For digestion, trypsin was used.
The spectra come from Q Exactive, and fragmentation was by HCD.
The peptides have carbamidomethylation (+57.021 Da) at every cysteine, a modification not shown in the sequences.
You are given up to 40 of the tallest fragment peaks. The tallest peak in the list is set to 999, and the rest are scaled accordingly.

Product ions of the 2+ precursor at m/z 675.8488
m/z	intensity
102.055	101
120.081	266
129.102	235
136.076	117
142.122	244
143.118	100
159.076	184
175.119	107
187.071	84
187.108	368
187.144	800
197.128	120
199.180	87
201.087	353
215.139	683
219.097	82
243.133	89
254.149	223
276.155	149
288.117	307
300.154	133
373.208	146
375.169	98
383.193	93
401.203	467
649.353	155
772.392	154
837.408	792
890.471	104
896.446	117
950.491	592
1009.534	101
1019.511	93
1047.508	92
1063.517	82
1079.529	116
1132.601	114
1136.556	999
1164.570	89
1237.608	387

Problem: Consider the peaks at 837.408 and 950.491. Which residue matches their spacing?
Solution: Spacing 113.083 -> leucine or isoleucine (L/I), residue mass 113.084.

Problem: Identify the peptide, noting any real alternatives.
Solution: ITGELYGRLEEA
Estimated probability: 0.99
Also possible: none found

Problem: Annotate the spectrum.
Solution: y2 219.097, y7 837.408, y8 950.491, y9 1079.529, y10 1136.556, y11 1237.608, b2 215.139, b4 401.203, b8 890.471, b10 1132.601, y2-H2O 201.087, b2-H2O 197.128, b3-H2O 254.149, b4-H2O 383.193, a2 187.144, a4 373.208, int. TG 159.076, int. GE 187.071, int. EL 243.133, int. TGE 288.117, int. GEL 300.154, imm. E 102.055, imm. Y 136.076